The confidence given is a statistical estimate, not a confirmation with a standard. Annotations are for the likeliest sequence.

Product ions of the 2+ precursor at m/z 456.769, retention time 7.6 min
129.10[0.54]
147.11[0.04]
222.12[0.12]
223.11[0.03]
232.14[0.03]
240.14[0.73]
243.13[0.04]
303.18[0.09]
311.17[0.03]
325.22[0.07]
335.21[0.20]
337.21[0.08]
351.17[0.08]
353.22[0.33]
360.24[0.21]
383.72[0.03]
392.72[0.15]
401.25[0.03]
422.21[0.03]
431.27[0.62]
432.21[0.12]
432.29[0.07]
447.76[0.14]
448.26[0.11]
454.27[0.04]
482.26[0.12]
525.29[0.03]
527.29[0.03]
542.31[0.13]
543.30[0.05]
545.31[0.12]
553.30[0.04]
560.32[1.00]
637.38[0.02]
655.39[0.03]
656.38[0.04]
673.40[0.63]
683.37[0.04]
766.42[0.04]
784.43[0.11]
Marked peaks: 147.11 = y1 +K, 360.24 = y3 +GR, 431.27 = y4 +A, 560.32 = y5 +E, 673.40 = y6 +I, 337.21 = y6^2, 401.25 = y7^2 +K, 240.14 = b2 +(-17.03)-QK, 353.22 = b3 +I, 482.26 = b4 +E, 553.30 = b5 +A, 766.42 = b7 +GR, 383.72 = b7^2, 129.10 = y1-18, 542.31 = y5-18, 655.39 = y6-18, 656.38 = y6-17, 222.12 = b2-18, 223.11 = b2-17, 335.21 = b3-18, 325.22 = a3, 454.27 = a4, 447.76 = p-18^2, 243.13 = IE internal
Sequences that fit:
1) (-17.03)-QKIEAGRK (confident, 99%)
Intensity explained: 83%
Bonds covered: 6 of 7
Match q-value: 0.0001
Protein match: Uncharacterized protein (C3Y92_01315, A0A4P6HLI5)
Order not shown by the fragments: G6-R7

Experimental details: Recorded for this sample: material: cells; genotype: wild type; treatment: electron donor: methanol; dose: 20 mM; medium: sulfate basal medium with cobalt and vitamin B12; time: mid-exponential phase. Peptides were produced with trypsin as the protease. Instrument: Orbitrap Exploris 480; fragmentation: HCD.